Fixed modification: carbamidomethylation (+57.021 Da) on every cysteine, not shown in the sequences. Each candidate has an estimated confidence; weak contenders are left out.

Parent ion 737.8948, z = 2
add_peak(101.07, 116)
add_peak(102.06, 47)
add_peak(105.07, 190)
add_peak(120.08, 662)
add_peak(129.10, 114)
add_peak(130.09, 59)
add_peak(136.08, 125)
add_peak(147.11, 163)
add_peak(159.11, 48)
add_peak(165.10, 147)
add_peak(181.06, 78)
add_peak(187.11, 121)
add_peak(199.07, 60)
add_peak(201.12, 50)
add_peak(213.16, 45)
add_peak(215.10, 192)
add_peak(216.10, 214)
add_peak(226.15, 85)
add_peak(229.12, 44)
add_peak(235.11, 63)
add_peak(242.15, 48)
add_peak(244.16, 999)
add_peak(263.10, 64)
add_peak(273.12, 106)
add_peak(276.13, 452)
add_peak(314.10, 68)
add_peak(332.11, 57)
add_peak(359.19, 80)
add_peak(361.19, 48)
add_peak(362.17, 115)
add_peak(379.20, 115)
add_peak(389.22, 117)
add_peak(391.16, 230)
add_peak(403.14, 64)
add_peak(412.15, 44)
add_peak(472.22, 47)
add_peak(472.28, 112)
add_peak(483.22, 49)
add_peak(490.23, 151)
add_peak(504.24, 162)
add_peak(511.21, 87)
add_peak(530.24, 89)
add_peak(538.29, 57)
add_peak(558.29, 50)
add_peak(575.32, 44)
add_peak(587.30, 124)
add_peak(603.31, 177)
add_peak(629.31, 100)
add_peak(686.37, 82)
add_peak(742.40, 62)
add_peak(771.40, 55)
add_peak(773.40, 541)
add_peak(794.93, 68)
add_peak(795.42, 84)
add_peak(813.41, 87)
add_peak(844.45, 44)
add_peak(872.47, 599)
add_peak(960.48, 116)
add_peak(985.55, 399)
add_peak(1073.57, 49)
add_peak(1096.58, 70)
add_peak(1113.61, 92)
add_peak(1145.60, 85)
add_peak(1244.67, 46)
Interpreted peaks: 147.11 -> y1; 244.16 -> y2; 359.19 -> y3; 472.28 -> y4; 587.30 -> y5; 686.37 -> y6; 773.40 -> y7; 872.47 -> y8; 985.55 -> y9; 1113.61 -> y10; 215.10 -> b2; 362.17 -> b3; 490.23 -> b4; 603.31 -> b5; 129.10 -> y1-H2O; 130.09 -> y1-NH3; 226.15 -> y2-H2O; 1096.58 -> y10-NH3; 472.22 -> b4-H2O; 771.40 -> b7-H2O; 187.11 -> a2; 575.32 -> a5; 201.12 -> DL-CO internal; 213.16 -> LV internal; 229.12 -> DL internal; 235.11 -> DF-CO internal; 242.15 -> QL internal; 263.10 -> DF internal; 276.13 -> FQ internal; 389.22 -> FQL internal; 391.16 -> DFQ internal; 504.24 -> DFQL internal; 101.07 -> Q immonium; 120.08 -> F immonium
First choice: VDFQLVSVDLDPK
Assignment confidence: 0.99
Mods: none; Elemental formula: C67H107N15O22; Calculated monoisotopic mass: 1473.7715 Da; Mass error: +2.4 ppm; Backbone bonds with an ion: 11 of 12; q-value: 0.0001; Residues the ladder does not order: V1-D2

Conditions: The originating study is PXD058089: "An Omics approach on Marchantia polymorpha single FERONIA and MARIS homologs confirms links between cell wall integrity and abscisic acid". Taxonomy: Marchantia polymorpha. Thalli with rhizoids ground, urea/DTT extraction, chloroform-methanol precipitation, trypsin digest; pooled library SCX StageTip fractionation; EASY-nLC 1200 C18 nanoLC, Q Exactive Plus, data-dependent Top15 HCD. The sample: run type: fraction series; material: thallus with rhizoids; pooled conditions: Tak-1, Tak-2, Mpfer-1, Mpmri-1; extract: strong cation exchange fractionation; fraction: SCX fraction 5. The proteins underwent trypsin digestion. Tandem mass spectra were obtained on Q Exactive Plus by means of HCD fragmentation.